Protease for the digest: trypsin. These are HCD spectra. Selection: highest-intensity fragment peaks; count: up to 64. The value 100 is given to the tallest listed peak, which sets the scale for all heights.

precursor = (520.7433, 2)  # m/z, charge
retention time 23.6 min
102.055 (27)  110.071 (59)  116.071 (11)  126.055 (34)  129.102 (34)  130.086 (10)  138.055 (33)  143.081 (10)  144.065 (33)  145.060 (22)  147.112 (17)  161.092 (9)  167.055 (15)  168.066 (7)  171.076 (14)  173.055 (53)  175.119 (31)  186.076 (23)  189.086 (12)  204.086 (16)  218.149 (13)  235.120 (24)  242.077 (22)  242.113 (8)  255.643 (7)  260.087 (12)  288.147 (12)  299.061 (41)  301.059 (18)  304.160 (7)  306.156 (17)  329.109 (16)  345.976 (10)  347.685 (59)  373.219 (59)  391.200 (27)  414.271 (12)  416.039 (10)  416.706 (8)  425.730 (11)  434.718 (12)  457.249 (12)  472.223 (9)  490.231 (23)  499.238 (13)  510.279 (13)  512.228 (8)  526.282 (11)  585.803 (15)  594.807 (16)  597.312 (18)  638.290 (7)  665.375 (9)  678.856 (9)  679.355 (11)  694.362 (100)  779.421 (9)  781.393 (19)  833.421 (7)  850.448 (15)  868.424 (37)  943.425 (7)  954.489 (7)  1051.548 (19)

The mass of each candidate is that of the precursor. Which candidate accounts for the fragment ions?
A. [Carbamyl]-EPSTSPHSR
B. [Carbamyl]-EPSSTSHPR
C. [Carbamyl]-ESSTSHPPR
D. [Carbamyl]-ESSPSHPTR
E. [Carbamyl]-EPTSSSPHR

Chosen: D ([Carbamyl]-ESSPSHPTR). b and y ions matched in the spectrum: 4 for A, 5 for B, 9 for C, 13 for D and 4 for E.

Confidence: 99%
Peaks accounted for:
175.119 y1
373.219 y3
510.279 y4
255.643 y4^2
597.312 y5
694.362 y6
347.685 y6^2
781.393 y7
391.200 y7^2
868.424 y8
434.718 y8^2
173.055 b1
260.087 b2
242.077 b2-H2O
329.109 b3-H2O
145.060 a1
512.228 precursor-NH3^2
235.120 int. HP
102.055 imm(E)
110.071 imm(H)